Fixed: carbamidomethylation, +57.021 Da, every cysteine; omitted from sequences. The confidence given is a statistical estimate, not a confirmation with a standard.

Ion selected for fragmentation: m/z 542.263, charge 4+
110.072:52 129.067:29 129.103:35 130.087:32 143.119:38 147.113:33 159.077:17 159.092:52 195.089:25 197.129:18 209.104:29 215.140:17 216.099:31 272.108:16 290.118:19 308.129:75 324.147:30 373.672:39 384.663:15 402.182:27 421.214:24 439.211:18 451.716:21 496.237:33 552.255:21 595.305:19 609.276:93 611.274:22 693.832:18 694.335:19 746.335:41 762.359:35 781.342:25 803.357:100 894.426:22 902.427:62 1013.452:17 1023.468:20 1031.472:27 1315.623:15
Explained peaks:
| m/z | ion |
|---|---|
| 147.113 | y(1) |
| 1315.623 | y(12) |
| 439.211 | y(12)^3+ |
| 693.832 | y(13)^2+ |
| 762.359 | y(14)^2+ |
| 129.067 | b(2) |
| 1023.468 | b(10) |
| 129.103 | y(1)-H2O |
| 130.087 | y(1)-NH3 |
| 290.118 | y(2)-NH3 |
| 1013.452 | y(9)-NH3 |
| 402.182 | internal TNW |
| 110.072 | Imm-H |
| 159.092 | Imm-W |
| 694.335 | y(13)^2+ 13C |
Interpretation: AGLTNWHAGN[+0.9840]IEVGHGMICK
Match probability: 90%
Mods: deamidation on N10; Molecular formula: C93H144N28O28S2; Measured neutral mass: 2165.023 Da; Order not shown by the fragments: A1-G2, L3-W6, G9-N10, I11-C19

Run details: The analysed material came from Homo sapiens. The proteins were cleaved with trypsin. These are HCD spectra.